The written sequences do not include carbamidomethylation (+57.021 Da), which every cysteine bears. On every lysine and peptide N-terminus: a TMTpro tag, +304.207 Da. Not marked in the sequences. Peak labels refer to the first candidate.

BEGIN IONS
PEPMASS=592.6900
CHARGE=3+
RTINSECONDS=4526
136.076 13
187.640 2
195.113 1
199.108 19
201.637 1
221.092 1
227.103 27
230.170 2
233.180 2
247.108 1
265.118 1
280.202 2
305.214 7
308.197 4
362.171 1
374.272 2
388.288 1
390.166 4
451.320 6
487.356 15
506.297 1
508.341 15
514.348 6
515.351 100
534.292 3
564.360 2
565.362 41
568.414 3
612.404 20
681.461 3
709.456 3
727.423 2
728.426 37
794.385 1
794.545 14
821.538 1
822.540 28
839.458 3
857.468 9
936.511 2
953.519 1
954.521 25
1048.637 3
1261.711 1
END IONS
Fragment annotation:
- 451.32: y1
- 508.34: y2
- 565.36: y3
- 728.43: y4
- 857.47: y5
- 954.52: y6
- 1261.71: y9
- 515.35: b2
- 612.40: b3
- 709.46: b4
- 822.54: b5
- 1048.64: b7
- 839.46: y5-H2O
- 936.51: y6-H2O
- 374.27: a1
- 487.36: a2
- 681.46: a4
- 794.55: a5
- 195.11: internal PP
- 199.11: internal PE-CO
- 221.09: internal YG
- 227.10: internal PE
- 308.20: internal LPP
- 390.17: internal PEY
- 534.29: internal PPLPE
- 136.08: imm(Y)
- 305.21: cleaved tag
Interpretation: PLPPLPEYGGK, probability 0.99
PTMs: only the fixed ones
Theoretical neutral mass: 1775.0479 Da
Bonds covered: 9 of 10
Taxon: Rattus norvegicus
Peptide ends: one end was not made by the enzyme
Order not fixed by the main ion series: P1-L2

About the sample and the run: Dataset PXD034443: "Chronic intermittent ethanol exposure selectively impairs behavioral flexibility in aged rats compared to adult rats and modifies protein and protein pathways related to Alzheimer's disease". The sample under study is from Rattus norvegicus. Sample conditions: material: hippocampus; time: aged (70 weeks old at start); tmt mix: ethanol gavage and water gavage rats; fraction: 11. Proteins were proteolysed with trypsin. Acquired on Q Exactive HF.